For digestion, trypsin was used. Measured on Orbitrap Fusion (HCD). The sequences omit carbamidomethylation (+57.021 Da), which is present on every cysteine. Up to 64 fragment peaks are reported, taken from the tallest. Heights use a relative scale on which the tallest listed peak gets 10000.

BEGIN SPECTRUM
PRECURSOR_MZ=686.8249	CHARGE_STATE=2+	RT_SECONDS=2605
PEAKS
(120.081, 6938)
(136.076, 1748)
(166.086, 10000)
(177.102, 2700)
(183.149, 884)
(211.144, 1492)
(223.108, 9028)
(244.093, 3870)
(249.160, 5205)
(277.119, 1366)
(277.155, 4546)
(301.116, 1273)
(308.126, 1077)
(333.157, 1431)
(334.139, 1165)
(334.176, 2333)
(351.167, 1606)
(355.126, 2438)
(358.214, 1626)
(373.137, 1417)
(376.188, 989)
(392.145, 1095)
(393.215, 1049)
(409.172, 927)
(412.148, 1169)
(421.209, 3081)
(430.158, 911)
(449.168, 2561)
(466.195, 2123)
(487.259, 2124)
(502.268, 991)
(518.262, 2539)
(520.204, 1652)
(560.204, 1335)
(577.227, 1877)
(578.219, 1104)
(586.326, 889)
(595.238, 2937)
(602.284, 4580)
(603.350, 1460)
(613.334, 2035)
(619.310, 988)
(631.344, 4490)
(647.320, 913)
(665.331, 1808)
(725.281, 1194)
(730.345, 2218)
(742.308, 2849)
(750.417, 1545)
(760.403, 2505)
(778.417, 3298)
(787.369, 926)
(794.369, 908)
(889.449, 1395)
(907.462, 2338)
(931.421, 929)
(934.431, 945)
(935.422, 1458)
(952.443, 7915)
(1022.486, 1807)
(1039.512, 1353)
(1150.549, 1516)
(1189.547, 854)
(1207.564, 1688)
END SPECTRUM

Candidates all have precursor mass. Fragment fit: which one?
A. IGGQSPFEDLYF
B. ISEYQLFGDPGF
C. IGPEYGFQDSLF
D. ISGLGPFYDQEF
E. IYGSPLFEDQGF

Option E.

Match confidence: very strong, 99%
Annotation: F immonium (120.081), Y immonium (136.076), y1 (166.086), internal PL-CO (183.149), internal PL (211.144), y2 (223.108), internal DQ (244.093), a2 (249.160), internal FE (277.119), b2 (277.155), internal DQG (301.116), internal YGS (308.126), y3-H2O (333.157), y3-NH3 (334.139), b3 (334.176), y3 (351.167), internal EDQ-H2O (355.126), internal PLF (358.214), internal EDQ (373.137), internal FED (392.145), a4 (393.215), b4 (421.209), internal EDQG (430.158), y4-NH3 (449.168), y4 (466.195), internal PLFE (487.259), b5 (518.262), internal FEDQ (520.204), y5-H2O (577.227), y5 (595.238), internal PLFED (602.284), a6 (603.350), b6-H2O (613.334), b6 (631.344), y6-NH3 (725.281), internal PLFEDQ (730.345), y6 (742.308), a7 (750.417), b7-H2O (760.403), b7 (778.417), b8-H2O (889.449), b8 (907.462), y8-H2O (934.431), y8-NH3 (935.422), y8 (952.443), b9 (1022.486), b10 (1150.549), b11-H2O (1189.547), b11 (1207.564)